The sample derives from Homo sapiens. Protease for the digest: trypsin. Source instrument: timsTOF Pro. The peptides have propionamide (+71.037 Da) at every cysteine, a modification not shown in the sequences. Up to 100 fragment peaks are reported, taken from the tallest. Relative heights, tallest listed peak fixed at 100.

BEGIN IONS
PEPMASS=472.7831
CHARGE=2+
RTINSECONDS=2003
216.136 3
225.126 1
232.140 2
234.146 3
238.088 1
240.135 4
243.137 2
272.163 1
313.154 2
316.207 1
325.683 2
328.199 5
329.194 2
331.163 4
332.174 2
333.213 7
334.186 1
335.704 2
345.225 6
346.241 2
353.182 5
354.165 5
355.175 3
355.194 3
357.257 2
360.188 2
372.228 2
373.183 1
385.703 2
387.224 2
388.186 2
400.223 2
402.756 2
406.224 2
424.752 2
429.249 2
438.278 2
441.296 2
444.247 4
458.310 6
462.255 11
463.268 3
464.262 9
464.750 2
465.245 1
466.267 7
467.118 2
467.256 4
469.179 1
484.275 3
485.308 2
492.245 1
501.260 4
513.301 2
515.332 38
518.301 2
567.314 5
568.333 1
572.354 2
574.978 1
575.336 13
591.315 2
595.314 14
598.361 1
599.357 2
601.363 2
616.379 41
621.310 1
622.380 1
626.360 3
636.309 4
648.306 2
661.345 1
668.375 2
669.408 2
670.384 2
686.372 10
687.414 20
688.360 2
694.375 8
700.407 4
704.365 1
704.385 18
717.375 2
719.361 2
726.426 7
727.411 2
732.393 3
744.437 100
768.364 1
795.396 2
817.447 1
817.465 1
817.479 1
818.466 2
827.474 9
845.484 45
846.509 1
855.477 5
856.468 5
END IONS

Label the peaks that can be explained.
232.140 [y2 +GR], 345.225 [y3 +L], 458.310 [y4 +L], 515.332 [y5 +G], 616.379 [y6 +T], 687.414 [y7 +A], 744.437 [y8 +G], 845.484 [y9 +T], 328.199 [y3-17], 599.357 [y6-17], 669.408 [y7-18], 670.384 [y7-17], 726.426 [y8-18], 727.411 [y8-17], 827.474 [y9-18], 240.135 [b3-18], 464.262 [p-17^2], 272.163 [TGL internal], 331.163 [TGAT internal]

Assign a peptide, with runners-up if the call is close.
- VTGATGLLGR - 99%

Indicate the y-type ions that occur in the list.
y2, y3, y4, y5, y6, y7, y8 and y9.

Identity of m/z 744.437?
What appears at m/z 744.437 is y8, namely the last 8 residues (GATGLLGR), charge 1+.

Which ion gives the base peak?
The signal at m/z 744.437 corresponds to y8, namely the last 8 residues (GATGLLGR), charge 1+.